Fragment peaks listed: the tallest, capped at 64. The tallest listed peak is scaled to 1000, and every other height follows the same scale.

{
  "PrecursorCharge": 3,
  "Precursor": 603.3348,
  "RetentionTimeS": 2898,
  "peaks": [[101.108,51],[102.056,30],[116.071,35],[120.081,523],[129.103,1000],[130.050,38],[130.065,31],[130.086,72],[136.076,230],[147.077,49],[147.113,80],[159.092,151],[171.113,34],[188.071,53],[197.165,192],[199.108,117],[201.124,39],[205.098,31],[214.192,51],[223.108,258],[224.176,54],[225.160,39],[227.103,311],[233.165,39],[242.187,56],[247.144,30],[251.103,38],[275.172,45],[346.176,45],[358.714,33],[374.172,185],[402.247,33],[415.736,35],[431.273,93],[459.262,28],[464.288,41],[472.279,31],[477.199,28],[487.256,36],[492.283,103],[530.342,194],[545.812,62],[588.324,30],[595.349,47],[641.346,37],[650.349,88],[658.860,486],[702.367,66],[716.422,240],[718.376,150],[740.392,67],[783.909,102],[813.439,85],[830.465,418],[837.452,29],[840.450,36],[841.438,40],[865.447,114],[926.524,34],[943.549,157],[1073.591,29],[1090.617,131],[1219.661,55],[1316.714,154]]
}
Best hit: KISYPEFLNWVRGAK
Reliability: 99%
Mass error: +2.5 ppm | Matched intensity: 88% | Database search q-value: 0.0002 | Neutral mass: 1806.983 Da
Interpreted peaks: 147.113 [y1], 275.172 [y3], 431.273 [y4], 530.342 [y5], 716.422 [y6], 358.714 [y6 2+], 830.465 [y7], 415.736 [y7 2+], 943.549 [y8], 472.279 [y8 2+], 1090.617 [y9], 545.812 [y9 2+], 1219.661 [y10], 1316.714 [y11], 658.860 [y11 2+], 740.392 [y12 2+], 783.909 [y13 2+], 840.450 [y14 2+], 242.187 [b2], 492.283 [b4], 718.376 [b6], 865.447 [b7], 129.103 [y1-H2O], 130.086 [y1-NH3], 201.124 [y2-NH3], 813.439 [y7-NH3], 926.524 [y8-NH3], 1073.591 [y9-NH3], 650.349 [y11-NH3 2+], 224.176 [b2-H2O], 225.160 [b2-NH3], 101.108 [a1], 214.192 [a2], 464.288 [a4], 837.452 [a7], 199.108 [internal PE-CO], 223.108 [internal SY-CO], 227.103 [internal PE], 251.103 [internal SY], 374.172 [internal PEF], 477.199 [internal SYPE], 487.256 [internal PEFL], 102.056 [imm E], 120.081 [imm F], 136.076 [imm Y], 159.092 [imm W]

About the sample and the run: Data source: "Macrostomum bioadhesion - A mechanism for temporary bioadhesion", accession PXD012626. Sample source (organism): Macrostomum lignano. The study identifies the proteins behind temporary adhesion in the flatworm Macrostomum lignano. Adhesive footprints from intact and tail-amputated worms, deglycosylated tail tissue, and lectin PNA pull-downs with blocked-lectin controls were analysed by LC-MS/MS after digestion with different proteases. Experimental condition: strain: DV1; material: tail tissue; extract: deglycosylated. Enzyme used for proteolysis: Lys-N. Fragmentation: HCD; instrument: Q Exactive.